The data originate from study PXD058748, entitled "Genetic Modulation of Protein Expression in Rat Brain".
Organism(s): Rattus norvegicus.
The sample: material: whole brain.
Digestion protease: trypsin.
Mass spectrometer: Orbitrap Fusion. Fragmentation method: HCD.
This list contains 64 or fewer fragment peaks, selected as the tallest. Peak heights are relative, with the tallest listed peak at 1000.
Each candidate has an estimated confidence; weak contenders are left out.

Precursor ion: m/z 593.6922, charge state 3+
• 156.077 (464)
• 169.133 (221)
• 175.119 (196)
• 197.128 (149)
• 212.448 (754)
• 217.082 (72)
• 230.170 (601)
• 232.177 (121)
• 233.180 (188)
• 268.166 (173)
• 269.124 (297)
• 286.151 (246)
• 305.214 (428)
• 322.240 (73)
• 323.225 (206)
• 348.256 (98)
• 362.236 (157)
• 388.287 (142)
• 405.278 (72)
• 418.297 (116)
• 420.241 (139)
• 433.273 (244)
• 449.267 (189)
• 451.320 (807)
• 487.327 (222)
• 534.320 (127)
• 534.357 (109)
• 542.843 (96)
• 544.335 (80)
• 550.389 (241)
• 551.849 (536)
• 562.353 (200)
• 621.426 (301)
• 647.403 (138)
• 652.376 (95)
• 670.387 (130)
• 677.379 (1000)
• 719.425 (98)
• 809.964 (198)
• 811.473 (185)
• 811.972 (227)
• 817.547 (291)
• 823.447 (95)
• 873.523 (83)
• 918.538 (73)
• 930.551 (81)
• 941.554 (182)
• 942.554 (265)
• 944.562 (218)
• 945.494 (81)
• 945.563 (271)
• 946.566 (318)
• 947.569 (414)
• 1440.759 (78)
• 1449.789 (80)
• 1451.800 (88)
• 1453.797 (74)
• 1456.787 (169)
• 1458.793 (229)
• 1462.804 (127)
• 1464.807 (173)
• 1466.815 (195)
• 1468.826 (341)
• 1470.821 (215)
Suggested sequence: (tmtpro)-GSLDERPVAVK(tmtpro)
Certainty: 0.99
PTMs: a TMTpro tag on the N-terminus and a TMTpro tag on K11; Formula: C66[13C]14H137N17[15N]4O23; Calculated monoisotopic mass: 1778.0547 Da; Precursor error: +0.0 ppm; Intensity explained: 34%; Bond coverage: 9 of 10; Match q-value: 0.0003; From protein: receptor protein serine/threonine kinase (Bmpr2, F1LQC5); Neutral mass: 1778.055 Da
Annotation: {"268.166": "PVA internal", "305.214": "tag ion", "362.236": "b1", "449.267": "b2", "451.320": "y1", "487.327": "y6²⁺", "534.357": "a3", "542.843": "y7-H2O²⁺", "550.389": "y2", "551.849": "y7²⁺", "562.353": "b3", "621.426": "y3", "677.379": "b4", "817.547": "y5", "945.494": "b6-NH3"}